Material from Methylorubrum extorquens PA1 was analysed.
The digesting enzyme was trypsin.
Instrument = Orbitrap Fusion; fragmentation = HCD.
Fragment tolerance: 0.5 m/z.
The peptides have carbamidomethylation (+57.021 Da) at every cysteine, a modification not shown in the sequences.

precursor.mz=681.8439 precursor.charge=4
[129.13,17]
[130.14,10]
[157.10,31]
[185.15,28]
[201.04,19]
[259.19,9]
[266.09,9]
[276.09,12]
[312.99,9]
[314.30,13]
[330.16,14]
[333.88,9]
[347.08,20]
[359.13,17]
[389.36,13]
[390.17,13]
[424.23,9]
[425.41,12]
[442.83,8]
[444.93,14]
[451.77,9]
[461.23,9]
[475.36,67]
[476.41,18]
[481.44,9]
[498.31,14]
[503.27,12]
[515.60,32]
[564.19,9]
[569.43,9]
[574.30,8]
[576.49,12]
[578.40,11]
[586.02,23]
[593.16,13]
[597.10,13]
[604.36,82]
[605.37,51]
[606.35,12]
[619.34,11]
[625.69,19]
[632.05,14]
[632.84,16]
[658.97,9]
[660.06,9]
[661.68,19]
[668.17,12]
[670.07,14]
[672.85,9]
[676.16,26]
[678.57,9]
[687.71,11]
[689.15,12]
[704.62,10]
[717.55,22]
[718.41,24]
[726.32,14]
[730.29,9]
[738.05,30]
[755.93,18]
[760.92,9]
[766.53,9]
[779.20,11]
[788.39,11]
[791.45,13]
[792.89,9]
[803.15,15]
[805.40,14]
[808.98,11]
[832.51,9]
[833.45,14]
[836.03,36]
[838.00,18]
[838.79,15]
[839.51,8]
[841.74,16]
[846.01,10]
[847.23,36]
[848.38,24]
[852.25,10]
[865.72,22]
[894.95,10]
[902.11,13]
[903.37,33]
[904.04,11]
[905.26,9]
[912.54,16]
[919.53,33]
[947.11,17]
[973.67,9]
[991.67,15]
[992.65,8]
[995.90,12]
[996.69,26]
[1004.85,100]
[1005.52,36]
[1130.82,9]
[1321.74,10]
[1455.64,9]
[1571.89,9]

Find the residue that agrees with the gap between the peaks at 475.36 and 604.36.
The step is 129.00; glutamate (E) has residue mass 129.04 and matches it.

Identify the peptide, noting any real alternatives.
IAEEMIFGKDKVTSGAQSDIEQATR - 99%

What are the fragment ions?
157.10 = a2 or y1-H2O, 185.15 = b2, 259.19 = y2-NH3, 276.09 = y2, 314.30 = b3, 475.36 = y4, 476.41 = y4 isotope, 574.30 = b5, 604.36 = y5, 717.55 = y6, 766.53 = b14-H2O++, 832.51 = y7, 839.51 = b16++, 903.37 = b17++, 919.53 = y8, 947.11 = b18++, 1004.85 = b19++

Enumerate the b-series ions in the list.
b2, b3, b5, b16, b17, b18 and b19.

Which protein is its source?
ATP-dependent zinc metalloprotease FtsH (ftsH, A0A1S1P8X0), residues 478 to 502.

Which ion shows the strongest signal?
What appears at m/z 1004.85 is b19++, namely the first 19 residues (IAEEMIFGKDKVTSGAQSD), charge 2+.

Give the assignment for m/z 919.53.
That's y8 at m/z 919.53, in other words the last 8 residues (SDIEQATR), charge 1+.